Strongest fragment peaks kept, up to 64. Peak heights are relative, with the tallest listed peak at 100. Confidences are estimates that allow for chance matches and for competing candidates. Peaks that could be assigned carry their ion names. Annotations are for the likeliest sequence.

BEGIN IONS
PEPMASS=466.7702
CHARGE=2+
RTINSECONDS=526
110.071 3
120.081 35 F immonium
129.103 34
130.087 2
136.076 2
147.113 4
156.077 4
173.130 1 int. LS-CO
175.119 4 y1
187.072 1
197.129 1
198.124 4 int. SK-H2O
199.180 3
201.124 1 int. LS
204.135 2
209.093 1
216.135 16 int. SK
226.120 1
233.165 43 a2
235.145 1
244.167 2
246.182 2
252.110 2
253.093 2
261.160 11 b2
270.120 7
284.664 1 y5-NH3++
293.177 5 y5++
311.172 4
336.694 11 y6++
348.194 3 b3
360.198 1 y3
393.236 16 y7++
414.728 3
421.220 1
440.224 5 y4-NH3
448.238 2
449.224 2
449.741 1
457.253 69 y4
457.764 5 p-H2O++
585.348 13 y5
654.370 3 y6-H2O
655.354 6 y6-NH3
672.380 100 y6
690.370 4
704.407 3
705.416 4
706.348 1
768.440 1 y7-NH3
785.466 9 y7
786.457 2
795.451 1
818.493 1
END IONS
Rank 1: FLSKPNAR, firm
Mods: none; Chemical formula: C42H69N13O11; Monoisotopic mass: 931.5240 Da; Precursor error: +2.0 ppm; Share of listed intensity explained: 78%; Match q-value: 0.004; Protein match: UPF0033 domain-containing protein (MMP1634, Q6LWS2)

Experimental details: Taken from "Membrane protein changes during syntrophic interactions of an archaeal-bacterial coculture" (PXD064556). Species in the dataset: Nitratidesulfovibrio vulgaris str. Hildenborough and Methanococcus maripaludis S2. Conditions of this sample: treatment: monoculture; material: whole cells; medium: CCMA medium, anaerobic, 37 °C; time: stationary phase. Proteolysis: trypsin. The fragmentation method was HCD, and the measurements were made on Orbitrap Exploris 480.